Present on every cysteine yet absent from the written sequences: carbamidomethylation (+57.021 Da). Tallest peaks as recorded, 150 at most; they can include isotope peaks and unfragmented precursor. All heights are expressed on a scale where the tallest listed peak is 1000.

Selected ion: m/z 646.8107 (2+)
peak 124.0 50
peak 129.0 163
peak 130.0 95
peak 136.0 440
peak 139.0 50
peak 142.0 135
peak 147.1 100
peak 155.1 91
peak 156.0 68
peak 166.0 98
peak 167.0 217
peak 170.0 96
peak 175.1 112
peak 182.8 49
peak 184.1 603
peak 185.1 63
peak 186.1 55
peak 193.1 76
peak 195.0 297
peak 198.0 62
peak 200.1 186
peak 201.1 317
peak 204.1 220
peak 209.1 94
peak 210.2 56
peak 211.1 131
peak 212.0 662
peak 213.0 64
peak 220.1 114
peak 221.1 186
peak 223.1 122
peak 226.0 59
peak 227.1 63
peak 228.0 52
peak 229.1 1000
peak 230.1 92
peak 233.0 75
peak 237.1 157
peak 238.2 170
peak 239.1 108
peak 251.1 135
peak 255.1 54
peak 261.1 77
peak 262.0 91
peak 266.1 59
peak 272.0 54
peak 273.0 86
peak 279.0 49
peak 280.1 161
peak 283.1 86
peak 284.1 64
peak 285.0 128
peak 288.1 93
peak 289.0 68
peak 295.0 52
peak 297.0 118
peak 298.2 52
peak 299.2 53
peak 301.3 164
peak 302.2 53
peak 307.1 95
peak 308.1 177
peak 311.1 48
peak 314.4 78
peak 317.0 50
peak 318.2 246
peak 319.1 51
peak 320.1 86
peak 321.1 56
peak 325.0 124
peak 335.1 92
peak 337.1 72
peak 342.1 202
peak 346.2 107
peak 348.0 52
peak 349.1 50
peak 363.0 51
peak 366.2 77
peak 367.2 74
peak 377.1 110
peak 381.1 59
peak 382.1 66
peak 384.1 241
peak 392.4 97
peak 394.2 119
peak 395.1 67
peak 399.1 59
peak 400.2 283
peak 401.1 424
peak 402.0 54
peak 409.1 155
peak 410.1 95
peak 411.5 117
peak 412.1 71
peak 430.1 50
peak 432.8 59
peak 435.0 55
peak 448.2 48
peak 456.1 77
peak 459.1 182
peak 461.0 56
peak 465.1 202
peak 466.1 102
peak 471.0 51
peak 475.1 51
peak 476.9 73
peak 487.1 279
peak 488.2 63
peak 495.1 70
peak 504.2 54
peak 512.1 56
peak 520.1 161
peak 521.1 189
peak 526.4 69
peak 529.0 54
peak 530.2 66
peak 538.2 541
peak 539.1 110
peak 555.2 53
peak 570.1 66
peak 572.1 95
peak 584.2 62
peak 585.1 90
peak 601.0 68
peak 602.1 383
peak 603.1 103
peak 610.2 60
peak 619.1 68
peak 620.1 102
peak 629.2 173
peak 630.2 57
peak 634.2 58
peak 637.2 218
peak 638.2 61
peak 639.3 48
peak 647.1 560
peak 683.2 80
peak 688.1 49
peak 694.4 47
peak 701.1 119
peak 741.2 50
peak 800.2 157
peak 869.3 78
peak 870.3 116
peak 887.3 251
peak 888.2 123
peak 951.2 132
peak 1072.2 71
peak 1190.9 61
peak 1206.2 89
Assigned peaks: 147.1 y1, 204.1 y2, 318.2 y3, 465.1 y4, 602.1 y5, 701.1 y6, 229.1 b2, 342.1 b3, 129.0 y1-H2O, 211.1 b2-H2O, 212.0 b2-NH3, 325.0 b3-NH3, 412.1 b4-NH3, 201.1 a2, 401.1 a4, 136.0 Y immonium, 603.1 y5 iso1
Proposed peptides:
1. NNLSYVHM(+15.99)NGK | high
PTMs: oxidation on M8; Formula: C54H85N17O18S; Precursor error: +6.9 ppm; Intensity explained: 26%; Backbone bonds with an ion: 8 of 10; Source protein: Uncharacterized protein ORF76 (ORF76, F1D198); Residues: 223-233; Precursor neutral mass: 1291.607 Da; Residues whose order the peaks leave open: S4-Y5

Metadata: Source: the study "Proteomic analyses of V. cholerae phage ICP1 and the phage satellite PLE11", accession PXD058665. Organisms in this study: Vibrio cholerae O1 biovar El Tor str. N16961 and Vibrio phage ICP1_2006_E. Recorded for this sample: strain: ICP1_2006_Dha_E deltaCRISPR deltacas2-3; material: purified ICP1 virions; genotype: PLE-negative host; treatment: infection with ICP1_2006_Dha_E deltaCRISPR deltacas2-3 at MOI 2.5. The protease used was trypsin. Acquisition details: instrument Orbitrap Fusion Lumos, fragmentation HCD. Fragment tolerance: 0.5 m/z.